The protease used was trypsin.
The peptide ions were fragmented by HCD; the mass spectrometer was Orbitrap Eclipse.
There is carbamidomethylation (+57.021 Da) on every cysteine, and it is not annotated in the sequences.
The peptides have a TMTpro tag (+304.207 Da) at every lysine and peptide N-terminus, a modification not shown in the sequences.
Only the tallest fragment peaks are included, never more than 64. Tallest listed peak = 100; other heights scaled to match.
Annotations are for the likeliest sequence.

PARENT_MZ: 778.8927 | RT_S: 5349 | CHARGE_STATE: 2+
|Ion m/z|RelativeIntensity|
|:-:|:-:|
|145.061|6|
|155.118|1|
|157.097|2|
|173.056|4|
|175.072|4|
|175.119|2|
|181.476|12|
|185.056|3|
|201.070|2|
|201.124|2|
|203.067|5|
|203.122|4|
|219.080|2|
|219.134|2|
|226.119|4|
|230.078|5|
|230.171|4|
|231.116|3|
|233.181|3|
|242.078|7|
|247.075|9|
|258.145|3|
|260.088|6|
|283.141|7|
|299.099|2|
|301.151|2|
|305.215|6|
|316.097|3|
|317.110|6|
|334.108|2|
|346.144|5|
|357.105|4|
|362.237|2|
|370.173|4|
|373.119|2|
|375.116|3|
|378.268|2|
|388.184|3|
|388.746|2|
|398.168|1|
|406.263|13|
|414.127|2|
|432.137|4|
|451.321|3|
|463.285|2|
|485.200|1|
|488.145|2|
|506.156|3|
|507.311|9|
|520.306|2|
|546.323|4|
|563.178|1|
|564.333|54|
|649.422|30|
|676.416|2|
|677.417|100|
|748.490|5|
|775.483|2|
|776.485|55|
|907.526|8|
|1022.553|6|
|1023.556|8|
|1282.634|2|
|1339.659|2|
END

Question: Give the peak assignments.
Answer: y2 at 219.134, b1 at 406.263, b2 at 507.311, b3 at 564.333, b4 at 677.417, b5 at 776.485, b6 at 907.526, b7 at 1022.553, y2-H2O at 201.124, y3-H2O at 258.145, b3-H2O at 546.323, a1 at 378.268, a4 at 649.422, a5 at 748.490, int. SG at 145.061, int. GV at 157.097, int. GD at 173.056, int. DS-CO at 175.072, int. DS-H2O at 185.056, int. DS at 203.067, int. VM-CO at 203.122, int. MD-CO at 219.080, int. GDG at 230.078, int. VM at 231.116, int. DSG-H2O at 242.078, int. MD at 247.075, int. DSG at 260.088, int. MDS-H2O at 316.097, int. SGDG at 317.110, int. MDS at 334.108, int. VMD at 346.144, int. DSGD at 375.116, whole tag at 305.215

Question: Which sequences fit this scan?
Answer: TTGIVMDSGDGVT
Est. probability: 99%

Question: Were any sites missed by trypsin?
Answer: No.